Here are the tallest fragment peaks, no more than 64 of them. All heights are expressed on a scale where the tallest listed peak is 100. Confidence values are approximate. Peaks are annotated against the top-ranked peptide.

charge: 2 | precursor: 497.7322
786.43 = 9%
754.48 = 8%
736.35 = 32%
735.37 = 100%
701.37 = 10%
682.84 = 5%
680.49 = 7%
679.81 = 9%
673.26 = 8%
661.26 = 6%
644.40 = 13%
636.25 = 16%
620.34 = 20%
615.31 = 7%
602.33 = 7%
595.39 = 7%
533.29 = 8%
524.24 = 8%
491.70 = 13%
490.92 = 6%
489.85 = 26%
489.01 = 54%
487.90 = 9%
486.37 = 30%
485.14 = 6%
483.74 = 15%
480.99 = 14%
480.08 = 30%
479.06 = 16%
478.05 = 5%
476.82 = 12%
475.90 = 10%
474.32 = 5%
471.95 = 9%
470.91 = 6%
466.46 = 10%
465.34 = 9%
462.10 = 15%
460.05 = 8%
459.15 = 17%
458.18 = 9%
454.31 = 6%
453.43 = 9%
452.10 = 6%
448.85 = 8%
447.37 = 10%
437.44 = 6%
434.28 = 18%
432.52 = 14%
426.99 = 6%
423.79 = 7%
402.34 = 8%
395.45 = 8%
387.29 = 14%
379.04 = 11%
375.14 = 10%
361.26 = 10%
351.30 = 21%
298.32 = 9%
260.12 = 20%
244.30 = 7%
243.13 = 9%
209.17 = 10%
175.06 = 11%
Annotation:
175.06: y1
434.28: y3
533.29: y4
620.34: y5
735.37: y6
260.12: b2
375.14: b3
462.10: b4
602.33: y5-H2O
243.13: b2-NH3
489.01: precursor-H2O++
736.35: y6 isotope
Putative IDs:
#1 MQDSVMQR 0.99
PTMs: none | Bonds covered: 5 of 7 | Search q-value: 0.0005 | Stretches of unproven order: M1-Q2, M6-Q7

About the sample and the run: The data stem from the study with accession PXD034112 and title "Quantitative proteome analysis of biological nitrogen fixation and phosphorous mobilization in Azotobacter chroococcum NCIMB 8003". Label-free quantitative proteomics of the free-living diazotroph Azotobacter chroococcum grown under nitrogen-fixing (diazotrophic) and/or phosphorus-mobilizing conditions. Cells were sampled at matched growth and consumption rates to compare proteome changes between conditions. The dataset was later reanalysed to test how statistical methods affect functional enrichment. Sample details: organism: Azotobacter chroococcum; strain: NCIMB 8003; material: cells. The proteins were cleaved with trypsin. The peptide ions were fragmented by CID; the mass spectrometer was Orbitrap Fusion. MS2 resolution: low (0.5 m/z tolerance).